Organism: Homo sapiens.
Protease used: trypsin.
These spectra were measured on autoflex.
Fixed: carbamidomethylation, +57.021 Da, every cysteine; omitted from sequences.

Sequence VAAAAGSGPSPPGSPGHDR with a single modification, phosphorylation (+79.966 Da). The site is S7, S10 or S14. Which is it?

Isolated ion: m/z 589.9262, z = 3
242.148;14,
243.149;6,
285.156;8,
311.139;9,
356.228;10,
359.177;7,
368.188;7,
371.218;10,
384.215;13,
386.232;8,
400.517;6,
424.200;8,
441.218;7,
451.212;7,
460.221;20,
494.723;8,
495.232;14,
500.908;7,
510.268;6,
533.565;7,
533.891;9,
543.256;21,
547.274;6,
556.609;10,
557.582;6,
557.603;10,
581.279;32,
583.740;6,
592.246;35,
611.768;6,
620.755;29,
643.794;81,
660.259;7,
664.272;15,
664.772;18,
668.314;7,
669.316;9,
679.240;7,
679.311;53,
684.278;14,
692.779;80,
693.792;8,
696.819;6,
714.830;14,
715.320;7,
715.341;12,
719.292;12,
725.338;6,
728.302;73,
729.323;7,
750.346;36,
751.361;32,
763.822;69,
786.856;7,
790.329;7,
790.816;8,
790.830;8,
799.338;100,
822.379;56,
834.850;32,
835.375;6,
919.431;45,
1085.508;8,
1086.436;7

Ion evidence (y_11^2 at 592.246, y_12^2 at 620.755 and y_10 at 1086.436) fits S10, not S7. When tested against y_9^2 at 460.221, y_8 at 822.379 and y_9 at 919.431, the placement at S10 holds and the placement at S14 does not. site: S10 | peptide: VAAAAGSGPS[Phospho]PPGSPGHDR.

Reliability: very strong, 99%
Explained peaks: y_17^2 at 799.338, y_14-98^2 at 643.794, y_14^2 at 692.779, y_15^2 at 728.302, y_16^2 at 763.822, y_8 at 822.379, y_15-98^2 at 679.311, y_9 at 919.431, y_17-98^2 at 750.346, y_11^2 at 592.246, y_5 at 581.279, b_10-98 at 751.361, y_18^2 at 834.850, y_12^2 at 620.755, y_11-98^2 at 543.256, y_9^2 at 460.221, y_13^2 isotope at 664.772, y_13^2 at 664.272, y_14-17^2 at 684.278, b_3 at 242.148, y_16-98^2 at 714.830, y_15-18^2 at 719.292, y_17-17^2 at 790.830, y_11-98 at 1085.508, internal-AAAA at 285.156, y_6 at 668.314, y_10 at 1086.436, y_9-18^2 at 451.212, y_17-18^2 at 790.329, y_11-17^2 at 583.740, b_7-18 at 510.268, y_7 at 725.338